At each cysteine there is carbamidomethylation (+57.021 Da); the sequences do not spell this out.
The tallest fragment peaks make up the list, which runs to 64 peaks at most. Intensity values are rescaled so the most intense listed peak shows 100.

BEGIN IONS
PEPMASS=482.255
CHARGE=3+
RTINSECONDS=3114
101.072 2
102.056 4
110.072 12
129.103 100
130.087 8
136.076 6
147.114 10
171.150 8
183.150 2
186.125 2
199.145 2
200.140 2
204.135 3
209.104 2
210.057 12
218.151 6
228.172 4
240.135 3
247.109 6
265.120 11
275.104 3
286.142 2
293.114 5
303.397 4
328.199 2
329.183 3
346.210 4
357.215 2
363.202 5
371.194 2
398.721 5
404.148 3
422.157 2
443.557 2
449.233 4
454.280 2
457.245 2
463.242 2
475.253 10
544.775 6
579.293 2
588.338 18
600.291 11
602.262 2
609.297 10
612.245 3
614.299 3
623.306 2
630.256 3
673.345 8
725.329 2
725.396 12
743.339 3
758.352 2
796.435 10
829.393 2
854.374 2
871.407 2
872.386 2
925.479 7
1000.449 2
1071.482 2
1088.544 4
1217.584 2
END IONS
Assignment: VKEYEAHIEQAK
How sure: 99%
Share of listed intensity explained: 79%
Bond coverage: 11 of 11
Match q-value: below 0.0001
Protein match: ATPase family AAA domain-containing protein 3A homolog (bor, Q9VEX6)
Position in protein: 99-110
Taxon: Drosophila melanogaster
Measured neutral mass: 1443.743 Da
Order taken from the database: none
Explained peaks: 129.103 is y1-H2O | 588.338 is y5 | 110.072 is immonium H | 725.396 is y6 | 265.120 is int(EY-CO) | 600.291 is y10-H2O++ | 609.297 is y10++ | 796.435 is y7 | 147.114 is y1 | 475.253 is y4 | 673.345 is y11++ | 130.087 is y1-NH3 | 925.479 is y8 | 218.151 is y2 | 136.076 is immonium Y | 544.775 is y9++ | 363.202 is y6++ | 293.114 is int(EY) | 398.721 is y7++ | 102.056 is immonium E | 228.172 is b2 | 1088.544 is y9 | 449.233 is y11+++ | 346.210 is y3 | 275.104 is int(EY-H2O) | 329.183 is y3-NH3 | 404.148 is int(EYE-H2O) | 209.104 is int(AH) | 457.245 is y4-H2O | 101.072 is immonium Q | 357.215 is b3 | 422.157 is int(EYE) | 463.242 is y8++ | 328.199 is y3-H2O | 1217.584 is y10 | 371.194 is int(IEQ) | 200.140 is y2-H2O

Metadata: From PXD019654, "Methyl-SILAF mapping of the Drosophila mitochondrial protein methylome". In terms of species, the sample is from Drosophila melanogaster. Peptides were produced with trypsin as the protease. Frag. method: HCD.